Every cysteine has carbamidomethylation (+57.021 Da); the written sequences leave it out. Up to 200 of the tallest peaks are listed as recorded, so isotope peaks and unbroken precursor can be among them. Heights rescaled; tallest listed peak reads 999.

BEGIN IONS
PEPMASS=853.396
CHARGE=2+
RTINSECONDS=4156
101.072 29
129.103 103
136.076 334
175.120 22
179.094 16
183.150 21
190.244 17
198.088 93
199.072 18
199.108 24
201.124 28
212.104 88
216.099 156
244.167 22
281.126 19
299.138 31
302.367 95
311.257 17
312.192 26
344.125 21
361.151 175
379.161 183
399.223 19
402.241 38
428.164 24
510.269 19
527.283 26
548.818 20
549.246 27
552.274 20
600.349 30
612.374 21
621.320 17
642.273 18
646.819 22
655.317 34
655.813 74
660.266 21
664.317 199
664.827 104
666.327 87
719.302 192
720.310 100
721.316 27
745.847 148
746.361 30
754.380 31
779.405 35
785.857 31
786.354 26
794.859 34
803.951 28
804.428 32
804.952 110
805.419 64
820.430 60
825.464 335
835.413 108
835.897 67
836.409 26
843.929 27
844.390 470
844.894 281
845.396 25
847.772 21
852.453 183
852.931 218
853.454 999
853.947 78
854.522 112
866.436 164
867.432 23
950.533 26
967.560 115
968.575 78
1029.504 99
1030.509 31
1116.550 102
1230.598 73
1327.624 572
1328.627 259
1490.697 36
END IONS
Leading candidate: QSYPNSYSLNRYDV [very high]
Chemical formula: C75H108N20O26
Theoretical neutral mass: 1704.7744 Da
Protein match: Solute carrier family 35 member E1 (SLC35E1, Q96K37)
Peaks accounted for:
m/z 552.274: y4+
m/z 666.327: y5+
m/z 779.405: y6+
m/z 866.436: y7+
m/z 1029.504: y8+
m/z 1116.550: y9+
m/z 1230.598: y10+
m/z 1327.624: y11+
m/z 664.317: y11++
m/z 1490.697: y12+
m/z 745.847: y12++
m/z 216.099: b2+
m/z 379.161: b3+
m/z 655.813: b11++
m/z 794.859: b13++
m/z 655.317: y11-H2O++
m/z 198.088: b2-H2O+
m/z 199.072: b2-NH3+
m/z 361.151: b3-H2O+
m/z 660.266: b6-NH3+
m/z 646.819: b11-H2O++
m/z 785.857: b13-H2O++
m/z 101.072: a1+
m/z 844.390: p-H2O++
m/z 201.124: SL internal
m/z 212.104: PN internal
m/z 281.126: PNS-H2O internal
m/z 299.138: PNS internal
m/z 549.246: NRYD internal
m/z 136.076: imm(Y)
m/z 786.354: b13-H2O++ 13C
m/z 844.894: p-H2O++ 13C
m/z 845.396: p-H2O++ 13C2
m/z 867.432: y7+ 13C
m/z 1030.509: y8+ 13C
m/z 1328.627: y11+ 13C

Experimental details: Derived from Homo sapiens. Recorded for this sample: material: cultured breast cancer cells. The method of fragmentation was HCD.